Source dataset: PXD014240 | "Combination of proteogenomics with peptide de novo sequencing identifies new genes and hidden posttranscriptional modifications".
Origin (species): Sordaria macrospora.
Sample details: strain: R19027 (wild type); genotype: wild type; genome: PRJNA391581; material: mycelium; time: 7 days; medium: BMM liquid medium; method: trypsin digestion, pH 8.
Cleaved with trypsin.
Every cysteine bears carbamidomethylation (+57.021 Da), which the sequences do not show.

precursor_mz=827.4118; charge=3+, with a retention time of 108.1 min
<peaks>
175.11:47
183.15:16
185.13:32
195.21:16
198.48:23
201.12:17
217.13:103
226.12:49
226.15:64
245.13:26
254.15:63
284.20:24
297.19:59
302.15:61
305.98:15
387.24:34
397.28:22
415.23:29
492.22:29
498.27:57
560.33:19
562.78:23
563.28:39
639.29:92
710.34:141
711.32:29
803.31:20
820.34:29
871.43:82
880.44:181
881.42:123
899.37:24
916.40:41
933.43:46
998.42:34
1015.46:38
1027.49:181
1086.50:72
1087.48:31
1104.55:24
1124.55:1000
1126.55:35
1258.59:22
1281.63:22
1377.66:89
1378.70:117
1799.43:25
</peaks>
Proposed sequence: NGYGNQWLVAPGVPFGLAFMGER
Reliability: good
Mods: none | Chemical formula: C115H166N30O30S | Theoretical neutral mass: 2479.2107 Da | Matched intensity: 68% | Bonds covered: 8 of 22 | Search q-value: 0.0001 | Protein: Amidase domain-containing protein (SMACR_00502, A0A8S9A442) | Location: 499-521 | Protein's organism: Sordaria macrospora | Observed mass: 2479.214 Da
Labelled peaks: internal LA (185.13), internal PF-CO (217.13), internal APG (226.12), internal PF (245.13), internal PGV (254.15), internal LVA (284.20), internal PFG (302.15), internal PFGL (415.23), y4 (492.22), y10++ (562.78), y5 (639.29), y6 (710.34), b7-NH3 (803.31), b7 (820.34), y8 (880.44), b8-NH3 (916.40), b8 (933.43), b9-NH3 (1015.46), y9 (1027.49), b10-NH3 (1086.50), y10 (1124.55)